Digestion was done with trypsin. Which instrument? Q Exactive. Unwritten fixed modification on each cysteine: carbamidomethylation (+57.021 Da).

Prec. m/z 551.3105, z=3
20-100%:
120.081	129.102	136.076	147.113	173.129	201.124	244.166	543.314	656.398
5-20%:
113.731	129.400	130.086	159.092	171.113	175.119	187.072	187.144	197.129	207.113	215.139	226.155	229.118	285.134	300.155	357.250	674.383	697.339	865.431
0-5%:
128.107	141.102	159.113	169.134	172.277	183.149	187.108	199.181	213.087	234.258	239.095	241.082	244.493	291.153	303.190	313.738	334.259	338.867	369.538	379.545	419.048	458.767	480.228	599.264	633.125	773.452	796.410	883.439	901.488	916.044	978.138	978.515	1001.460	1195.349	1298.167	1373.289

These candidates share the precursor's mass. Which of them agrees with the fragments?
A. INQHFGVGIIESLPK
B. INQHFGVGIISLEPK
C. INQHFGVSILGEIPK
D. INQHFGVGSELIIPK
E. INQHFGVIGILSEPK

C, namely INQHFGVSILGEIPK. Ion matches (b and y): 5 for A, 5 for B, 8 for C, 5 for D and 5 for E.

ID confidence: 99%
Matched peaks:
ion	m/z
immonium F	120.081
y1-H2O	129.102
y1-NH3	130.086
y1	147.113
internal VS-CO	159.113
internal LG	171.113
internal SI-CO	173.129
internal GE	187.072
internal VS	187.108
internal SI	201.124
y2-H2O	226.155
y2	244.166
internal HF	285.134
internal LGE	300.155
y3	357.250
y5	543.314
y6	656.398
b6	697.339
b7	796.410
b8-H2O	865.431
b8	883.439
b9-H2O	978.515